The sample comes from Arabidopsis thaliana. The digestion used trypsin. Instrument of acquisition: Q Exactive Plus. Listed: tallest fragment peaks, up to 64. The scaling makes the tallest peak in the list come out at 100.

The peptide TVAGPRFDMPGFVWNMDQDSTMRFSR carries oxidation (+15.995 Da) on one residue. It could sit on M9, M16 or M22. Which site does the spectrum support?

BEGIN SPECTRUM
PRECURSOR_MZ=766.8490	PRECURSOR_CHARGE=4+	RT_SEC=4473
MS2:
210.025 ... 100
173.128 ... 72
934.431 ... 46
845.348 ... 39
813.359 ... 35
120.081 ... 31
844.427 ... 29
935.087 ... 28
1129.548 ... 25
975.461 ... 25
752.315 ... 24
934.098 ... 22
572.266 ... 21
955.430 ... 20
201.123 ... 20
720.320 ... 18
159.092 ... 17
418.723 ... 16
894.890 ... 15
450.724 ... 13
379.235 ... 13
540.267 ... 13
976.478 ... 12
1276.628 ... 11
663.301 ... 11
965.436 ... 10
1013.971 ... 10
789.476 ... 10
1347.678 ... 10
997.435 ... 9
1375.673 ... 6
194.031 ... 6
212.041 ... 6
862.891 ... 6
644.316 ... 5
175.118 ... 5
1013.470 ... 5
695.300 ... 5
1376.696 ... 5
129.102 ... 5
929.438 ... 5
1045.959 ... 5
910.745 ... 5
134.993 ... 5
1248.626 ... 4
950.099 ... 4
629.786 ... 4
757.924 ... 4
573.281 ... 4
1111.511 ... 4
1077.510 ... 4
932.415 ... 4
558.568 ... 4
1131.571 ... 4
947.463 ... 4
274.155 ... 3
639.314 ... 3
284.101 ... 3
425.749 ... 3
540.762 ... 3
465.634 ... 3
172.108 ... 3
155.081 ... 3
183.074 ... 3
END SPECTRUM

A modification at M22 accounts for y7^2 at 450.724, y9^2 at 572.266 and y10^2 at 629.786, whereas one at M16 does not. Evidence: y13^2 at 845.348, b9 at 975.461 and b11 at 1129.548. Fits M22. Does not fit M9. The modification is placed on M22, which gives TVAGPRFDMPGFVWNMDQDSTM(ox)RFSR.

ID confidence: 99%
Matched peaks:
175.118: y1
450.724: y7^2
572.266: y9^2
629.786: y10^2
695.300: y11^2
752.315: y12^2
845.348: y13^2
894.890: y14^2
955.430: y24^3
201.123: b2
844.427: b8
975.461: b9
1129.548: b11
1276.628: b12
1375.673: b13
935.087: b24^3
274.155: y4-H2O^2
418.723: y7-CH4SO^2
997.435: y8-H2O
540.267: y9-CH4SO^2
663.301: y11-CH4SO^2
720.320: y12-CH4SO^2
813.359: y13-CH4SO^2
862.891: y14-CH4SO^2
173.128: a2
1248.626: a12
155.081: int. GP
120.081: imm F
159.092: imm W